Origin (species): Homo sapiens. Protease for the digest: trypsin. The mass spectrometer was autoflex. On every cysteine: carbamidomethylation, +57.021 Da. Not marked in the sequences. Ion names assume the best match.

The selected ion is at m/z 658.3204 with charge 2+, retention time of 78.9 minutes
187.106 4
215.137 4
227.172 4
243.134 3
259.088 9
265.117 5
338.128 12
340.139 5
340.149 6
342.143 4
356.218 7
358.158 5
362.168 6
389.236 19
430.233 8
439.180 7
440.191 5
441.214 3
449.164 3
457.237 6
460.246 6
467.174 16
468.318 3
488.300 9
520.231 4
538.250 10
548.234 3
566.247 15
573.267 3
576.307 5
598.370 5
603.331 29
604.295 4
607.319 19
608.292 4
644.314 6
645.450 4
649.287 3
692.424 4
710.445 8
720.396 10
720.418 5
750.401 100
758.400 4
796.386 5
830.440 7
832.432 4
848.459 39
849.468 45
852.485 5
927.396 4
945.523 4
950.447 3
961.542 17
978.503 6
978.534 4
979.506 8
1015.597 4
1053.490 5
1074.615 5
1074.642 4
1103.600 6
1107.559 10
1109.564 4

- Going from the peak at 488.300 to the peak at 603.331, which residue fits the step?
  Gap: 115.031 | Match: aspartate (D) | Residue mass: 115.027

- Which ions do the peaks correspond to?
    389.236 y3
  488.300 y4
  603.331 y5
  750.401 y6
  849.468 y7
  978.503 y8
  1107.559 y9
  338.128 b3
  467.174 b4
  566.247 b5
  927.396 b8
  832.432 y7-NH3
  449.164 b4-H2O
  548.234 b5-H2O
  439.180 a4
  538.250 a5
  215.137 int LE-CO
  243.134 int LE
  340.149 int EEV-H2O
  358.158 int EEV
  362.168 int VFD

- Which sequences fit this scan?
  [-17.0265]-QPEEVFDVLEK
Chance of being right: 0.99

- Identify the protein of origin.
  Serine/threonine-protein kinase 3 (STK3, Q13188), residues 22 to 32; it is shared, with other genes numbering 1.